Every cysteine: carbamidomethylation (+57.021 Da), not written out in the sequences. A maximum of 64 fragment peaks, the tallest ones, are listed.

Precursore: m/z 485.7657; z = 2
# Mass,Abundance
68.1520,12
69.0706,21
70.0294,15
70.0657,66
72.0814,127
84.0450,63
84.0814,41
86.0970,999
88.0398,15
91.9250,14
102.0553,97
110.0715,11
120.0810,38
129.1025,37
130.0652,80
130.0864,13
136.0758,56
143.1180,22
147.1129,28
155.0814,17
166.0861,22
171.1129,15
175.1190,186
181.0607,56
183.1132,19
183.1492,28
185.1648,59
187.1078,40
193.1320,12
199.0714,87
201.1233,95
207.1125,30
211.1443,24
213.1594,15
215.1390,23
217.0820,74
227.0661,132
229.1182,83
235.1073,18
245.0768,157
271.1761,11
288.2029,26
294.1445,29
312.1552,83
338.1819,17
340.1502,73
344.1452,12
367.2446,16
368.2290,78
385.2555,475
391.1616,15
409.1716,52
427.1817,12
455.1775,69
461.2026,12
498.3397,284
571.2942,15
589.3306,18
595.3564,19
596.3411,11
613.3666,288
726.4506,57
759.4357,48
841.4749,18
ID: EDIDLPIR
Estimated probability: 0.99
PTMs: none | Mass error: +3.8 ppm | Intensity explained: 74% | Taxon: Acetivibrio thermocellus
Annotated peaks:
* 70.0657 = P immonium
* 84.0450 = E-H2O immonium
* 86.0970 = L/I immonium
* 88.0398 = D immonium
* 102.0553 = a1
* 175.1190 = y1
* 183.1492 = int. LP-CO
* 201.1233 = int. DI-CO
* 211.1443 = int. LP
* 217.0820 = a2
* 227.0661 = b2-H2O
* 229.1182 = int. DI
* 245.0768 = b2
* 271.1761 = y2-NH3
* 288.2029 = y2
* 340.1502 = b3-H2O
* 344.1452 = int. DID
* 367.2446 = y3-H2O
* 368.2290 = y3-NH3
* 385.2555 = y3
* 455.1775 = b4-H2O
* 498.3397 = y4
* 595.3564 = y5-H2O
* 596.3411 = y5-NH3
* 613.3666 = y5
* 726.4506 = y6
* 841.4749 = y7

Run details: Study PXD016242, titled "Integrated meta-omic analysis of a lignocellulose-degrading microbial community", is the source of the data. Recorded for this sample: organism: SEM1b microbial consortium (Ruminiclostridium thermocellum, Coprothermobacter proteolyticus, Methanothermobacter thermautotrophicus and others); material: cells from culture; medium: spruce cellulose medium; time: 13 h. Digested with trypsin. How were the spectra acquired? On Q Exactive, using HCD.